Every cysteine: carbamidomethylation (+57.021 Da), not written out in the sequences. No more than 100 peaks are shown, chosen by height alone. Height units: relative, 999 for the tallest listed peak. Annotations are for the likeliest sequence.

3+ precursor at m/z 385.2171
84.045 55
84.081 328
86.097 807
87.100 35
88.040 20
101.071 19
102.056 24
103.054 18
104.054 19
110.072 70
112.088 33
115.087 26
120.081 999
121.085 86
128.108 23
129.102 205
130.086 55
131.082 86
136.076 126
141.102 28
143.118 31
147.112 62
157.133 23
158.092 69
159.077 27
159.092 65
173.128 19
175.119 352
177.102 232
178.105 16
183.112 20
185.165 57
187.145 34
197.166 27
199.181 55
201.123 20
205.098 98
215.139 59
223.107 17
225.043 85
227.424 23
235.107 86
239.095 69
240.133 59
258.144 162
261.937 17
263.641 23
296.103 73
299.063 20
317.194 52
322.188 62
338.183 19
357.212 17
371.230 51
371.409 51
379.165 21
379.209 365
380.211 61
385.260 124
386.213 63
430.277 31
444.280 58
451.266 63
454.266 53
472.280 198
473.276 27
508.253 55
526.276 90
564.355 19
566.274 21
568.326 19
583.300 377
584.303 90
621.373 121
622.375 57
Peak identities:
y1 175.119
y2 322.188
y3 379.209
y4 526.276
y4(2+) 263.641
y5 583.300
b2 258.144
b4 472.280
y1-NH3 158.092
y5-NH3 566.274
b2-H2O 240.133
b4-H2O 454.266
a4 444.280
int. GF-CO 177.102
int. TL-CO 187.145
int. GF 205.098
int. TL 215.139
int. TLVG 371.230
immonium E-H2O 84.045
immonium K-NH3 84.081
immonium L/I 86.097
immonium E 102.056
immonium R-NH3 112.088
immonium F 120.081
immonium L/I+i 87.100
immonium F+i 121.085
int. GF-CO+i 178.105
y3+i 380.211
y5+i 584.303
Top hit: KETLVGFGFR (confidence 0.98)
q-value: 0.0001 | Stretches of unproven order: K1-E2, T3-L4

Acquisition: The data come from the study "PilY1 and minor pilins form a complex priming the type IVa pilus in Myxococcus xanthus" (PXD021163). The origin of the sample is Myxococcus xanthus DK 1622. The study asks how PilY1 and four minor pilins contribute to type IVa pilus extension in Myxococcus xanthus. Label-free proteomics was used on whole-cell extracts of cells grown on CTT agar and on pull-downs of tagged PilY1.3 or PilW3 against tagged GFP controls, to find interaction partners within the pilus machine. Recorded for this sample: strain: DK1622 derivative. Proteolytic enzyme: trypsin. Instrument = Q Exactive.